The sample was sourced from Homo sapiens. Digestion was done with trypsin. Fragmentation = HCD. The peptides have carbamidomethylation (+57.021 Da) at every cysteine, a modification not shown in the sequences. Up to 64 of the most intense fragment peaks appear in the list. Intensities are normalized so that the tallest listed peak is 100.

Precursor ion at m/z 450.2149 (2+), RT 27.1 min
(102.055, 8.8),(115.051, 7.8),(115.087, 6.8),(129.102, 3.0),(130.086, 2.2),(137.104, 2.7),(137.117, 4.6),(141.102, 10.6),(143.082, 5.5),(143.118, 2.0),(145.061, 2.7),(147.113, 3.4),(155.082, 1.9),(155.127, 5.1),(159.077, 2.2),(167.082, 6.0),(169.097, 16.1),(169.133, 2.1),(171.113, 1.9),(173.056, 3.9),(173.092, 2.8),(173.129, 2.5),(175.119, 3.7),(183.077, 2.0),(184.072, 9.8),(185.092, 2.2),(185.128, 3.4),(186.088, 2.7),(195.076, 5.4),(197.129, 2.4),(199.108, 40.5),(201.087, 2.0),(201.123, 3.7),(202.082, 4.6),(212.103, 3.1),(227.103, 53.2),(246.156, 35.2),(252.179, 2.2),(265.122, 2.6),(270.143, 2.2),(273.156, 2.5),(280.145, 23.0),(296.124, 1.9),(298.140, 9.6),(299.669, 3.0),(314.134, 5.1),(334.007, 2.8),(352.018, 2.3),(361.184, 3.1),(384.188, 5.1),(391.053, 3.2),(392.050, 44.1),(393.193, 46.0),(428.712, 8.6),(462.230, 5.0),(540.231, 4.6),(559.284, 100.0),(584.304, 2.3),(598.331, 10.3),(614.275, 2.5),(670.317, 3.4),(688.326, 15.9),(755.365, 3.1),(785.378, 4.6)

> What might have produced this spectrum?
1) [+43.0058]-APEPTDAR [0.99]

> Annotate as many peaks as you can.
{"175.119": "y1", "246.156": "y2", "361.184": "y3", "462.230": "y4", "559.284": "y5", "280.145": "y5²⁺", "688.326": "y6", "785.378": "y7", "393.193": "y7²⁺", "115.051": "b1", "212.103": "b2", "670.317": "y6-H2O", "384.188": "y7-H2O²⁺", "171.113": "internal PT-CO", "199.108": "internal PT", "227.103": "internal PE", "296.124": "internal PTD-H2O", "314.134": "internal PTD", "540.231": "internal PEPTD", "102.055": "E immonium"}

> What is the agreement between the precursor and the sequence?
Error +0.9 ppm vs. calculated m/z 450.2145.